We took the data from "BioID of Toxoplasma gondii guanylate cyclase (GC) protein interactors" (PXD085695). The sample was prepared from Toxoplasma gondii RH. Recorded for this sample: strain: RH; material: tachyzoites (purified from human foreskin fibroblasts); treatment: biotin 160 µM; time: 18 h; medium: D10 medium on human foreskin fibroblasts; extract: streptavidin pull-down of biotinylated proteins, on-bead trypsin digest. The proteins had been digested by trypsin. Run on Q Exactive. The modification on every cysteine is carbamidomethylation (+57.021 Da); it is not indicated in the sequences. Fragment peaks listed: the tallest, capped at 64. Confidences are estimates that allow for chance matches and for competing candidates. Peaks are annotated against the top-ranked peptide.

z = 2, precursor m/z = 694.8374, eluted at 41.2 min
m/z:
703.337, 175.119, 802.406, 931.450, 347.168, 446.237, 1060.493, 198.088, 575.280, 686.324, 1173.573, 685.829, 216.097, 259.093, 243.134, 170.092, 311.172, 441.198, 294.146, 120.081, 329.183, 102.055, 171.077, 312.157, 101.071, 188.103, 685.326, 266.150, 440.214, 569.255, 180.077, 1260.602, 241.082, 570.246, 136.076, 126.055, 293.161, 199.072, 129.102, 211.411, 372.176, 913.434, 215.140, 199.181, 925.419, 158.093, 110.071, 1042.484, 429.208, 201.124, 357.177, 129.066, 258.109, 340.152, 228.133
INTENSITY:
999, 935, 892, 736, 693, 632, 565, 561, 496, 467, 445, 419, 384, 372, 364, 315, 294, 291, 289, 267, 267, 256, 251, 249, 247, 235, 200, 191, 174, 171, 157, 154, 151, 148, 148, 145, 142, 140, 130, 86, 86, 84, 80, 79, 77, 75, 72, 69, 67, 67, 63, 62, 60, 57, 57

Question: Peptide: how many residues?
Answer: Its length is 12 residues.

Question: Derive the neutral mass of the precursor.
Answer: From (m/z − 1.00728) × 2 we get 1387.660 Da.

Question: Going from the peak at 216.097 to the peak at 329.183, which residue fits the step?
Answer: They sit 113.086 apart, and that matches leucine or isoleucine (L/I) (residue mass 113.084).

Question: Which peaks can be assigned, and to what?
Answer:
y_1 +R: 175.119
y_3 +GD: 347.168
y_4 +V: 446.237
y_5 +E: 575.280
y_6 +Q: 703.337
y_7 +V: 802.406
y_8 +E: 931.450
y_9 +E: 1060.493
y_10 +L: 1173.573
y_11 +S: 1260.602
b_2 +QS: 216.097
b_3 +L: 329.183
y_1-NH3: 158.093
y_4-NH3: 429.208
y_6-H2O: 685.326
y_8-H2O: 913.434
y_9-H2O: 1042.484
b_2-H2O: 198.088
b_2-NH3: 199.072
b_3-H2O: 311.172
b_3-NH3: 312.157
b_4-H2O: 440.214
b_4-NH3: 441.198
b_5-H2O: 569.255
b_5-NH3: 570.246
b_8-H2O: 925.419
a_1: 101.071
a_2: 188.103
p-H2O++: 685.829
int SL: 201.124
int LE-CO: 215.140
int VQ: 228.133
int EE-H2O: 241.082
int LE: 243.134
int QE: 258.109
int EE: 259.093
int EVQ: 357.177
int LEE: 372.176
imm E: 102.055
p-H2O++ iso1: 686.324

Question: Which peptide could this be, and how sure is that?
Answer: QSLEEVQEVGDR
Estimated confidence: secure, 99%

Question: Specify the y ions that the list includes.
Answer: y1, y3, y4, y5, y6, y7, y8, y9, y10 and y11.

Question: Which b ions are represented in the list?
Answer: b2 and b3.

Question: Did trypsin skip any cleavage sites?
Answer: The peptide contains none.

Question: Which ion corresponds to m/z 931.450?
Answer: You are looking at y_8 at m/z 931.450, which corresponds to the last 8 residues (EVQEVGDR), charge 1+.